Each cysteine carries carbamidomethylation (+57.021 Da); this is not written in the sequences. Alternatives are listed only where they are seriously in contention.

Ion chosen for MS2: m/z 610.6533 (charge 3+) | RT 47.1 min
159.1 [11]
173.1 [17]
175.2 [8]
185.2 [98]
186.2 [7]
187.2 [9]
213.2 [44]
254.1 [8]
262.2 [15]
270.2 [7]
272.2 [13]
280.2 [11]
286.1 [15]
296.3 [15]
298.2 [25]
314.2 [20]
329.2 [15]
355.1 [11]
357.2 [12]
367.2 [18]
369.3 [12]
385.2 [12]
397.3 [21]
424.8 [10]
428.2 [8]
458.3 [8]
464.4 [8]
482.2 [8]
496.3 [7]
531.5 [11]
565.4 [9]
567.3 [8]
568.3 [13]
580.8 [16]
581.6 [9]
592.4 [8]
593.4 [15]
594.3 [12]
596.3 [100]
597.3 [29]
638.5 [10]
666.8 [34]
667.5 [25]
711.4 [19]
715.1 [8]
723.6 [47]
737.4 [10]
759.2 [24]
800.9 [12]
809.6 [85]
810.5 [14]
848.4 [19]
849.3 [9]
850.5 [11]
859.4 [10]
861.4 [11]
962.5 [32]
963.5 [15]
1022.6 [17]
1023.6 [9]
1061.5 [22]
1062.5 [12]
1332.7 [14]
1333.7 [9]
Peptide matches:
  LVTAIGDVVNHDPAVGD(-h2o)R, probability 90%
Theoretical neutral mass: 1828.9432 Da | Error: -2.8 ppm | Intensity explained: 68% | Bond coverage: 16 of 17 | Organism: Homo sapiens | Neutral mass: 1828.938 Da
Interpreted peaks: 175.2 (y1+); 185.2 (a2+); 213.2 (b2+); 254.1 (y2-H2O+); 272.2 (y2+); 286.1 (a3+); 296.3 (b3-H2O+); 314.2 (b3+); 329.2 (y3+); 367.2 (b4-H2O+); 385.2 (b4+); 424.8 (y8++); 428.2 (y4+); 531.5 (y10++); 580.8 (y11++); 596.3 (y6+); 597.3 (y6+ 13C); 638.5 (y12++); 666.8 (y13++); 711.4 (y7+); 723.6 (y14++); 759.2 (y15++); 809.6 (y16++); 848.4 (y8+); 849.3 (y8+ 13C); 859.4 (y17++); 962.5 (y9+); 963.5 (y9+ 13C); 1061.5 (y10+); 1062.5 (y10+ 13C); 1332.7 (y13+); 1333.7 (y13+ 13C)

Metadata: Species sampled: Homo sapiens. Digestion enzyme: trypsin. Instrument = Orbitrap Fusion Lumos; fragmentation = HCD. Fragment masses are of low resolution, good to about 0.5 m/z.